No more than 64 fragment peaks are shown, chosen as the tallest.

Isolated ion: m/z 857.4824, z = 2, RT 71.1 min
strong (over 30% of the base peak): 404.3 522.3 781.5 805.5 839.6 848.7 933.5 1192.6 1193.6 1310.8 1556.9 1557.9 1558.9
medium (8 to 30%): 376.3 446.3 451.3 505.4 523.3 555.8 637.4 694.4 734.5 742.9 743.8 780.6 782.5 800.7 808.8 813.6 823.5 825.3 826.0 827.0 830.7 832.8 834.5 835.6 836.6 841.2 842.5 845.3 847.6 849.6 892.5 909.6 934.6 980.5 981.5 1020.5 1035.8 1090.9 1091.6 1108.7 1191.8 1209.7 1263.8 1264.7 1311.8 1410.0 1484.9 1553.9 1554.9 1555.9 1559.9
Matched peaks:
m/z 451.3: y(1)
m/z 522.3: y(2)
m/z 637.4: y(3)
m/z 694.4: y(4)
m/z 781.5: y(5)
m/z 909.6: y(6)
m/z 980.5: y(7)
m/z 1108.7: y(8)
m/z 1209.7: y(9)
m/z 1310.8: y(10)
m/z 404.3: b(1)
m/z 505.4: b(2)
m/z 734.5: b(4)
m/z 805.5: b(5)
m/z 933.5: b(6)
m/z 1020.5: b(7)
m/z 1192.6: b(9)
m/z 1263.8: b(10)
m/z 892.5: y(6)-NH3
m/z 1091.6: y(8)-NH3
m/z 376.3: a(1)
m/z 848.7: precursor-H2O(2+)
m/z 523.3: y(2) isotope
m/z 782.5: y(5) isotope
m/z 934.6: b(6) isotope
m/z 981.5: y(7) isotope
m/z 1193.6: b(9) isotope
m/z 1264.7: b(10) isotope
m/z 1311.8: y(10) isotope
Possible peptides: {"[TMTpro]-VTTQAQSGDAK[TMTpro]": "99%"}
PTMs: a TMTpro tag on the N-terminus and a TMTpro tag on K11 | Formula: C60[13C]14H126N16[15N]4O25 | Precursor error: -3.0 ppm | Intensity explained: 57% | Protein match: Protein lin-54 homolog (LIN54, Q6MZP7) | Protein positions: 167-177 | Neutral mass: 1712.950 Da

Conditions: The sample comes from Homo sapiens. Proximity labeling screen to identify signaling partners of the G protein alpha subunit Galphaq in HEK293A cells using TurboID fused to wild-type or constitutively active (Q209L) Galphaq, with a plasma membrane-targeted TurboID-CaaX as a non-specific control, each in triplicate. Biotinylated proteins were captured by streptavidin and quantified by TMT10plex multiplexed LC-MS/MS. The sample: strain: HEK293A; material: cells; extract: streptavidin pulldown of biotinylated proteins; multiplexed conditions: Galphaq(Q209L)-TurboID, Galphaq(wild type)-TurboID, TurboID-CaaX control. The sample was digested using trypsin. Tandem mass spectra were obtained on Orbitrap Fusion by means of CID fragmentation. Fragment tolerance: 0.5 m/z.